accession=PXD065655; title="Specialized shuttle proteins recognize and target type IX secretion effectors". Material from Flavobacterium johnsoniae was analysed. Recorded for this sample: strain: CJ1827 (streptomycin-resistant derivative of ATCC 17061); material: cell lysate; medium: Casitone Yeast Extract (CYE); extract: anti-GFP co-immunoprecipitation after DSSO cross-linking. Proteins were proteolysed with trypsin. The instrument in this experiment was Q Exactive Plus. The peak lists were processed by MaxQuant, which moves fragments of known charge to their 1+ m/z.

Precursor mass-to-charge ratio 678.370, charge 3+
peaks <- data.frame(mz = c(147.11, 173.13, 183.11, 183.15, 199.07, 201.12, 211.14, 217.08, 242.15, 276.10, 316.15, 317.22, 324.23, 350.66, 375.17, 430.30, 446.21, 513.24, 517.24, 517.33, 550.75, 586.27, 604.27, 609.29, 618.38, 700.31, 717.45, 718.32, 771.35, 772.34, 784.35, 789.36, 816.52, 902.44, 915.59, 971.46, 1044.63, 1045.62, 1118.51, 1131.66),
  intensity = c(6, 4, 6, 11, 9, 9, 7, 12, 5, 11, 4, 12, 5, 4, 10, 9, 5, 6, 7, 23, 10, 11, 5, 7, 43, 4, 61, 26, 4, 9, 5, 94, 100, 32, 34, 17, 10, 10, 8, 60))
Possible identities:
#1 M(ox)QVAASNALSEVVVTSLGIK [firm]
Mods: oxidation on M1
Theoretical neutral mass: 2032.0874 Da
Share of listed intensity explained: 88%
Source protein: SusC-like TonB-dependent receptor (Fjoh_4559, A5FB67)
Location: 92-111
Species: Flavobacterium johnsoniae
Stretches of unproven order: M1-Q2, G18-I19
Peak annotations: 147.11 (y1); 317.22 (y3); 430.30 (y4); 517.33 (y5); 618.38 (y6); 717.45 (y7); 816.52 (y8); 915.59 (y9); 1044.63 (y10); 1131.66 (y11); 276.10 (b2); 375.17 (b3); 446.21 (b4); 517.24 (b5); 604.27 (b6); 718.32 (b7); 789.36 (b8); 902.44 (b9); 1118.51 (b11); 700.31 (b7-H2O); 971.46 (b10-H2O); 173.13 (int(LS-CO)); 183.11 (int(LS-H2O)); 199.07 (int(SE-H2O)); 201.12 (int(LS)); 217.08 (int(SE)); 242.15 (int(VAA)); 316.15 (int(SEV))